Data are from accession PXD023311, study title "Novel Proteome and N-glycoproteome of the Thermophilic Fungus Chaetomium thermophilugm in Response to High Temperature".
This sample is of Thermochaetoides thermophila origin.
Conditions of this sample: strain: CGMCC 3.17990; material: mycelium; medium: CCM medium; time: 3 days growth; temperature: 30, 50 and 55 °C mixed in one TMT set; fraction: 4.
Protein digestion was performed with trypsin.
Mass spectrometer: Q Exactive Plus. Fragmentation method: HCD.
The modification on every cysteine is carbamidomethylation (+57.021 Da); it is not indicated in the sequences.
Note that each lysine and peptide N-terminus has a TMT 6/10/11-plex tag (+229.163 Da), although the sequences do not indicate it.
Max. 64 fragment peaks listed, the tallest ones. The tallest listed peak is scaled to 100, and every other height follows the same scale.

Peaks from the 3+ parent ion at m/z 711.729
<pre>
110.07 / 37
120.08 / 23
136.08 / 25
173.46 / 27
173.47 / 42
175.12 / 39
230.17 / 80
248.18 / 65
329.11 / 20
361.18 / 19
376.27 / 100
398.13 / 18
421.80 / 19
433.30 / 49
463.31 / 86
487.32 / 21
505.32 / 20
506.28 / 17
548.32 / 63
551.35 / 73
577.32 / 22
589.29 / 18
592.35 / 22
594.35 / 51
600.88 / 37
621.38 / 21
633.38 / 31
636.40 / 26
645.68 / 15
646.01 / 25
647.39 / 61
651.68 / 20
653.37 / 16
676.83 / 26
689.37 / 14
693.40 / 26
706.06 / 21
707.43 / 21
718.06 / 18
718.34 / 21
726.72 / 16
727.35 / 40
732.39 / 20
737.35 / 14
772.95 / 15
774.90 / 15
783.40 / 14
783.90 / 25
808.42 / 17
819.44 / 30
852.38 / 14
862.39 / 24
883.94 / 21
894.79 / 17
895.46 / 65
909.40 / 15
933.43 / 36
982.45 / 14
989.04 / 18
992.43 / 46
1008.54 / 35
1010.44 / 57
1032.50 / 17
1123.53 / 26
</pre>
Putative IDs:
  KLAAMQVAASDLDADR (prob. 99%)
Calculated mass: 2132.1665 Da; Share of listed intensity explained: 23%; Bonds covered: 8 of 15; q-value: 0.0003; Protein's organism: Chaetomium thermophilum; Residues the ladder does not order: K1-A4, A9-D11, L12-D13, A14-D15
What each peak is: y1 at 175.12 | whole tag at 230.17 | y3 at 361.18 | b4++ at 421.80 | b5++ at 487.32 | b6++ at 551.35 | y5 at 589.29 | b7++ at 600.88 | b8++ at 636.40 | precursor-NH3+++ at 706.06 | b11++ at 772.95 | y8 at 862.39 | y9 at 933.43 | y10 at 1032.50